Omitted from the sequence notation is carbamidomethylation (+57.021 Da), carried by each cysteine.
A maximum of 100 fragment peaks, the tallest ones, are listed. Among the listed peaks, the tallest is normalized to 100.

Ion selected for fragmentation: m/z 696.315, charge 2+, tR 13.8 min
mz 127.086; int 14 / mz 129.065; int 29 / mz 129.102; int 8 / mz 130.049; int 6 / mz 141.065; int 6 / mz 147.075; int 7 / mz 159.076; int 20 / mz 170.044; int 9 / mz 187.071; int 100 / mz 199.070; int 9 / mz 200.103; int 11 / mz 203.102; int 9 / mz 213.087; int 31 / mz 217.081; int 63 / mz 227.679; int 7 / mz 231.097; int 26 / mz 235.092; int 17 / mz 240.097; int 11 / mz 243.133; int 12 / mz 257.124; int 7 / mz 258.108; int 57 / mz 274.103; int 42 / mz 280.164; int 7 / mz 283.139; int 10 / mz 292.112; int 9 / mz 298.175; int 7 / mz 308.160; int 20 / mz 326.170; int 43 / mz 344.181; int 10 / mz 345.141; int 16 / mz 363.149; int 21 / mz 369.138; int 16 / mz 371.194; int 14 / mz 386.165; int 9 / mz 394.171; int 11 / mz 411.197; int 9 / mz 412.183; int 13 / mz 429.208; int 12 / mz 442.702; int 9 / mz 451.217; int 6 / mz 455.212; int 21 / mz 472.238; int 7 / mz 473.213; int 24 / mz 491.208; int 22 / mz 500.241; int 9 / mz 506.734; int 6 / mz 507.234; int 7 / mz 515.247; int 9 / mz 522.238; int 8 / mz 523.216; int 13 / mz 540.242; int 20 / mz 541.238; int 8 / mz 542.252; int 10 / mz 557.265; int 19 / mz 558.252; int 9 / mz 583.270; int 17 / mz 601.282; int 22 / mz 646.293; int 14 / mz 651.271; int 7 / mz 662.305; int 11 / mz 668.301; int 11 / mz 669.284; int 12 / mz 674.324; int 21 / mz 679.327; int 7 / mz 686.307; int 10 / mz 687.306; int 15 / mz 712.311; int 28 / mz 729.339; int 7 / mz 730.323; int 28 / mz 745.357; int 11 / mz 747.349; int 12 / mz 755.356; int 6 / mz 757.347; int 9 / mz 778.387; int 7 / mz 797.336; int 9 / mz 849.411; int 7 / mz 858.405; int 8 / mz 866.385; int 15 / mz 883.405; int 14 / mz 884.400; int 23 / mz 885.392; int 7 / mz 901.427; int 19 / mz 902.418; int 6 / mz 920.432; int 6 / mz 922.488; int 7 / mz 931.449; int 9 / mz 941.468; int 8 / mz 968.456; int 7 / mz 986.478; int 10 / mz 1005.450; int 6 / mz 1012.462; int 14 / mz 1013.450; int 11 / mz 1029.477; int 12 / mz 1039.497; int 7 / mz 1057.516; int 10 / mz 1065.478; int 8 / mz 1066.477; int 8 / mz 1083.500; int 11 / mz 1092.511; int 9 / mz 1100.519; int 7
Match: ETIEQEK[Carbamyl]QAGES
Estimated probability: 0.90
Other contenders: -
Monoisotopic mass: 1390.6212 Da | Cleavages seen: 8 of 11 | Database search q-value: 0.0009 | Protein: Thymosin beta-4 (TMSB4X, P62328) | Position in protein: 33-44 | Precursor neutral mass: 1390.615 Da | Residues whose order the peaks leave open: E1-T2, E4-Q5, E11-S12
Identified fragments: 235.09 y2, 292.11 y3, 363.15 y4, 491.21 y5, 662.31 y6, 231.10 b2, 344.18 b3, 601.28 b5, 730.32 b6, 901.43 b7, 451.22 b7 2+, 1029.48 b8, 515.25 b8 2+, 1100.52 b9, 217.08 y2-H2O, 274.10 y3-H2O, 345.14 y4-H2O, 213.09 b2-H2O, 326.17 b3-H2O, 455.21 b4-H2O, 583.27 b5-H2O, 712.31 b6-H2O, 883.41 b7-H2O, 884.40 b7-NH3, 442.70 b7-NH3 2+, 1012.46 b8-NH3, 506.73 b8-NH3 2+, 1083.50 b9-NH3, 542.25 b9-NH3 2+, 203.10 a2, 687.31 precursor-H2O 2+, 129.07 int. AG, 159.08 int. GE-CO, 187.07 int. GE, 200.10 int. QA, 240.10 int. EQ-H2O, 243.13 int. IE, 257.12 int. QAG, 258.11 int. EQ, 371.19 int. IEQ, 386.17 int. QAGE, 411.20 int. QEK[Carbamyl]-H2O, 429.21 int. QEK[Carbamyl], 472.24 int. TIEQ, 500.24 int. EK[Carbamyl]QA, 557.27 int. QEK[Carbamyl]Q, 558.25 int. EQEK[Carbamyl], 507.23 b8-NH3 2+ isotope

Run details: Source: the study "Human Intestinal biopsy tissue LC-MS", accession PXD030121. Species of origin: Homo sapiens. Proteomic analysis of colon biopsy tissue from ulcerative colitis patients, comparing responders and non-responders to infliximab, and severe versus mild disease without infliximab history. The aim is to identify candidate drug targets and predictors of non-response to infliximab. The sample: material: colon biopsy tissue; clinical group: severe ulcerative colitis; treatment: none (no infliximab history). Enzymatic digestion was performed using trypsin. Instrument = Orbitrap Exploris 480; fragmentation = HCD.